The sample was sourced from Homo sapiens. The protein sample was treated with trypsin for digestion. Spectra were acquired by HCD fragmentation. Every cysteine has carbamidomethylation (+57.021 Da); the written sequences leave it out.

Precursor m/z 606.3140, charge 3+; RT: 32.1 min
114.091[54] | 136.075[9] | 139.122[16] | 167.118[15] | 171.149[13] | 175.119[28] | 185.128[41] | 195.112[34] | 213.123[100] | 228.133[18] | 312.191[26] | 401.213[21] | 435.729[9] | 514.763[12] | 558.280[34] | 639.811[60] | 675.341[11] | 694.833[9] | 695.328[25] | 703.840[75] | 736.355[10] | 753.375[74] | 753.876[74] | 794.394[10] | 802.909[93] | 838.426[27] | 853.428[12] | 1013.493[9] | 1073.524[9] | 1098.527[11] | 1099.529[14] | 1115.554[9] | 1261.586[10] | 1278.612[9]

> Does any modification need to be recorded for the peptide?
Yes; acetylation on the N-terminus.

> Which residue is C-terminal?
That is arginine (R).

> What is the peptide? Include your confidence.
* [Acetyl]-VAVVQYSGTGQQRPER	0.99

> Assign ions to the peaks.
114.091 (a1), 136.075 (Imm-Y), 175.119 (y1), 185.128 (a2), 195.112 (b2-H2O), 213.123 (b2), 228.133 (internal VQ), 312.191 (b3), 401.213 (y3), 435.729 (y7(2+)), 514.763 (y9(2+)), 558.280 (y10(2+)), 639.811 (y11(2+)), 694.833 (y12-H2O(2+)), 695.328 (y12-NH3(2+)), 703.840 (y12(2+)), 753.375 (y13(2+)), 753.876 (y13(2+) M+1), 794.394 (y14-NH3(2+)), 802.909 (y14(2+)), 838.426 (y15(2+)), 853.428 (y7-NH3), 1098.527 (y10-NH3), 1099.529 (y10-NH3 M+1), 1115.554 (y10), 1261.586 (y11-NH3), 1278.612 (y11)

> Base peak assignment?
At m/z 213.123: b2, corresponding to the first 2 residues (VA), charge 1+.